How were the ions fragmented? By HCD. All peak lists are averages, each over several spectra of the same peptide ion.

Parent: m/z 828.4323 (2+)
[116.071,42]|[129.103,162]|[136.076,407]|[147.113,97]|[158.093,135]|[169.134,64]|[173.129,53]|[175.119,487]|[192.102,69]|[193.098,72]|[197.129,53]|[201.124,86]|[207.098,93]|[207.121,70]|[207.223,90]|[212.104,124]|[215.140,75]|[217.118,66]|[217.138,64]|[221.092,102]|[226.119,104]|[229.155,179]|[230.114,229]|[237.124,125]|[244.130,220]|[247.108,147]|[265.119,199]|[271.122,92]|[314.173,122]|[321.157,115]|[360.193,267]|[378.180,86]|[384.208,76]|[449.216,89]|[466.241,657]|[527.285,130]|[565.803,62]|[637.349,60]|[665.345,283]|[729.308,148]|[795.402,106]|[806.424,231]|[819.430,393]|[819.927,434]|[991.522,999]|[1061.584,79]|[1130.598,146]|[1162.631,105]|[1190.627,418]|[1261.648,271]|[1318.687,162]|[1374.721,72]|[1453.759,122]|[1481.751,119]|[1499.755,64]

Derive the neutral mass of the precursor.
The value is 1654.850 Da, the product of (m/z − 1.00728) and 2.

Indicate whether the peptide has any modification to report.
No, nothing to report.

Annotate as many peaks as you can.
  175.119 y1
  466.241 y4
  795.402 y7
  991.522 y9
  265.119 b2
  665.345 b5
  1061.584 b9
  1190.627 b10
  1318.687 b12
  1481.751 b13
  158.093 y1-17
  321.157 y2-17
  378.180 y3-17
  449.216 y4-17
  1130.598 y10-17
  565.803 y10-17^2+
  1374.721 y12-17
  247.108 b2-18
  360.193 b3-18
  237.124 a2
  637.349 a5
  1162.631 a10
  1453.759 a13
  819.430 parent-18^2+
  819.927 parent-17^2+
  169.134 internal PV-28
  173.129 internal SI-28
  193.098 internal GY-28
  197.129 internal PV
  201.124 internal SI
  215.140 internal TI
  221.092 internal GY
  314.173 internal IEA
  136.076 immonium Y

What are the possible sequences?
YTIMRPVSIEAGYR - 0.99

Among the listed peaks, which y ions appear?
y1, y4, y7 and y9.